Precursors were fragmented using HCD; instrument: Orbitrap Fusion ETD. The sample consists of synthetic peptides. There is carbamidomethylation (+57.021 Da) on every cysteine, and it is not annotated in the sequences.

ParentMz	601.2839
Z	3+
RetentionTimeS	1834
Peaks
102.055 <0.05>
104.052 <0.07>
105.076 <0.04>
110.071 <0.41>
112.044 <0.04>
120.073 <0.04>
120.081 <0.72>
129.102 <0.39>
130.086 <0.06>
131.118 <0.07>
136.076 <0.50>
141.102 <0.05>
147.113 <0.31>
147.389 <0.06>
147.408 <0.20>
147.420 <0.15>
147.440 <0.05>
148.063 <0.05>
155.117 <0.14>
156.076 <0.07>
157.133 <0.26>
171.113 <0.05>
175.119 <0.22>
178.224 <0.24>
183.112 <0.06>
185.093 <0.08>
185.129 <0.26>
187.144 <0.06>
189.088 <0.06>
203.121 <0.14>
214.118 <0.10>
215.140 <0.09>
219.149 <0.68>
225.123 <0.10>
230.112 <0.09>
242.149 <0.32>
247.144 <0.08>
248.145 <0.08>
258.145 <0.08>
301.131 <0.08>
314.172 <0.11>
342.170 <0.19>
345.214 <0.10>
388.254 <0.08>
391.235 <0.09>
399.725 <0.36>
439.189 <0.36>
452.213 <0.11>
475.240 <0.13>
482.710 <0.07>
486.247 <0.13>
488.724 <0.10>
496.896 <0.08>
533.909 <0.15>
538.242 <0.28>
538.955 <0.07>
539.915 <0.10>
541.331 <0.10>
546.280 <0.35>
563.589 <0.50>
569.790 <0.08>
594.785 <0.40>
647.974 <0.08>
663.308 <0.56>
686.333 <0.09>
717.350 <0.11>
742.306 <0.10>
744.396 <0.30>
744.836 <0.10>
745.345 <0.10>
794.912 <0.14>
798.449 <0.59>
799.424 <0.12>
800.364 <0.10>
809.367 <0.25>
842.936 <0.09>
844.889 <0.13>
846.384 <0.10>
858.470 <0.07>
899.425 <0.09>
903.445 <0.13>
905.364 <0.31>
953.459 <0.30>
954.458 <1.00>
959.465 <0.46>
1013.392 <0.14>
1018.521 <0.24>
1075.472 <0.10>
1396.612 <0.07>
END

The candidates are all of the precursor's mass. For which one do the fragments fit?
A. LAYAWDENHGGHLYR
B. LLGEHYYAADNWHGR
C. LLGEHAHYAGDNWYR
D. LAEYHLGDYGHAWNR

Answer: D
Matched b and y ions by option: 5 for A, 4 for B, 2 for C and 16 for D.

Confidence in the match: confident, 99%
Ions assigned: 102.06 [immonium E], 110.07 [immonium H], 136.08 [immonium Y], 157.13 [a2+], 175.12 [y1+], 185.13 [b2+], 314.17 [b3+], 342.17 [y5++], 452.21 [y7++], 475.24 [y3+], 496.90 [y12+++], 538.24 [y9++], 539.92 [y13+++], 546.28 [y4+], 563.59 [y14+++], 594.79 [y10++], 663.31 [y11++], 744.84 [y12++], 745.35 [y12++ iso1], 800.36 [y13-H2O++], 809.37 [y13++], 844.89 [y14++], 899.43 [b8+], 903.45 [y7+], 1075.47 [y9+]